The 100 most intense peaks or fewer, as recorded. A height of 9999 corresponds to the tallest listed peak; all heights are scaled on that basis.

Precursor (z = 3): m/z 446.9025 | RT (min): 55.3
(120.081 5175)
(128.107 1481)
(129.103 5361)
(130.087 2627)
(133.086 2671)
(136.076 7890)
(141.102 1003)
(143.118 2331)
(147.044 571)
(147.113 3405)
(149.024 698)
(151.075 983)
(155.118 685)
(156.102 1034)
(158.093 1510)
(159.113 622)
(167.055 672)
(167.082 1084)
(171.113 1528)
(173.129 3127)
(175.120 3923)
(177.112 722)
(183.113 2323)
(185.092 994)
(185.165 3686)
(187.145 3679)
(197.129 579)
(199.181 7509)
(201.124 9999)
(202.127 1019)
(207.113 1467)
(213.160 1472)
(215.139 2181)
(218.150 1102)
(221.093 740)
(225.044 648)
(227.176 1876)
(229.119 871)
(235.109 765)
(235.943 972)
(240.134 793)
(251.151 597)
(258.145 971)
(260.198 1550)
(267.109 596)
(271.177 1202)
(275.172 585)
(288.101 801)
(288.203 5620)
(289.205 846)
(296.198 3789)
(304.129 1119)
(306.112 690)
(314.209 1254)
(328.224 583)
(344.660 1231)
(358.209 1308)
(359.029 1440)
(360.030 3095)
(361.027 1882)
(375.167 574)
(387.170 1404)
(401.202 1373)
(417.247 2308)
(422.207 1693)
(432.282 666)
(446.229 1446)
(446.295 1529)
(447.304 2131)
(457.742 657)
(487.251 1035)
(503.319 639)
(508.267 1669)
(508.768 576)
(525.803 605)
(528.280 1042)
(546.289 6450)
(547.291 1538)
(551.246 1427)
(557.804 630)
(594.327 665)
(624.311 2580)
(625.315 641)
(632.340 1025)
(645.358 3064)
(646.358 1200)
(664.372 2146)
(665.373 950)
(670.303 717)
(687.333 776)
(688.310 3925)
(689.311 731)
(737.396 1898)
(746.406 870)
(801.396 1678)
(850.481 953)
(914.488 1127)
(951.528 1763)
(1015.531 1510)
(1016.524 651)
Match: VAYGTTTVEEIR, 99%
Mods: none; Chemical formula: C58H95N15O21; Calculated monoisotopic mass: 1337.6827 Da; Precursor mass error: +2.2 ppm; Explained intensity: 23%; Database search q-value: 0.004; Neutral mass: 1337.686 Da
Ions assigned: imm. Y (136.08); a2 (143.12); y1-NH3 (158.09); b2 (171.11); y1 (175.12); y2-NH3 (271.18); y2 (288.20); y2 iso1 (289.21); y3 (417.25); y4-H2O (528.28); y4 (546.29); y4 iso1 (547.29); y5 (645.36); y5 iso1 (646.36); y6 (746.41)
Likely also present: ILVTLLHEM[Oxidation]QK (3+), giving y1 (147.11); b2 (227.18); y2 (275.17); y3 (422.21); y5 (688.31); y6 (801.40); y8 (1015.53)

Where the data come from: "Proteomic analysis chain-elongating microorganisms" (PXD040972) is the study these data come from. Protease used: trypsin. Mass spectrometer: Q Exactive. Fragmentation method: HCD.